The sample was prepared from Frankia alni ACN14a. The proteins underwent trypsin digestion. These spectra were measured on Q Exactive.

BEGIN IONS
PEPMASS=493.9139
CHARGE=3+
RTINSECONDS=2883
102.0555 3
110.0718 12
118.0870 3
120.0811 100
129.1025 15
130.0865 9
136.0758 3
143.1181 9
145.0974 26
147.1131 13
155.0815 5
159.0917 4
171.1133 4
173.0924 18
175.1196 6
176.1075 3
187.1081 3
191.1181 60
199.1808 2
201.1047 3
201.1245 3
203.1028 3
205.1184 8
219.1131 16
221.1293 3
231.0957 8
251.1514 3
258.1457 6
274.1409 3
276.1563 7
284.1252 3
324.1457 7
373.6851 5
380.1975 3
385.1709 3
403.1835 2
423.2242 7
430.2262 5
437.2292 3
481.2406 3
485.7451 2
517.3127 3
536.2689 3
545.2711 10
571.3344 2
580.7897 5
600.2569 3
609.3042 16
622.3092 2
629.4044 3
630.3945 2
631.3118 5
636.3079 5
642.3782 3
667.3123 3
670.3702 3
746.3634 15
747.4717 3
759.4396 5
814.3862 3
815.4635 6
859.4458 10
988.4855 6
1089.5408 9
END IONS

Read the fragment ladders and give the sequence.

Precursor record: m/z 493.9139 | charge 3+ | neutral mass 1478.720 Da.

For the y series, read from the C-terminus and start from water plus a proton (19.018):
y1 147.1131: +128.0953 = K
y2 276.1563: +129.0432 = E
y3 423.2242: +147.0679 = F
y4 609.3042: +186.0800 = W
y5 746.3634: +137.0592 = H
y6 859.4458: +113.0824 = L/I
y7 988.4855: +129.0397 = E
y8 1089.5408: +101.0553 = T
MH+ minus the last y ion: 390.19 = unidentified residues

That gives <gap 390.19>TELHWFEK; these steps do not settle the rest. Each L may be isoleucine.

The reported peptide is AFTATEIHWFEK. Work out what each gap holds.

390.19: AFTA, 390.190 by calculation
Calculated mass 1478.719 Da; observed 1478.720 Da.

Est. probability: 99%
Interpreted peaks: 102.06 -> immonium E | 110.07 -> immonium H | 120.08 -> immonium F | 129.10 -> y1-H2O | 130.09 -> y1-NH3 | 145.10 -> int TA-CO | 147.11 -> y1 | 155.08 -> int TA-H2O | 159.09 -> immonium W | 173.09 -> int TA | 191.12 -> a2 | 201.10 -> b2-H2O | 203.10 -> int TE-CO | 219.11 -> b2 | 231.10 -> int TE | 251.15 -> int IH | 258.15 -> y2-H2O | 274.14 -> int TAT | 276.16 -> y2 | 324.15 -> int HW | 373.69 -> y5++ | 403.18 -> int TATE | 423.22 -> y3 | 430.23 -> y6++ | 437.23 -> int IHW | 481.24 -> int TEIH | 485.75 -> y7-H2O++ | 536.27 -> y8-H2O++ | 545.27 -> y8++ | 580.79 -> y9++ | 600.26 -> int HWFE | 609.30 -> y4 | 622.31 -> y10-H2O++ | 631.31 -> y10++ | 667.31 -> b11++ | 746.36 -> y5 | 859.45 -> y6 | 988.49 -> y7 | 1089.54 -> y8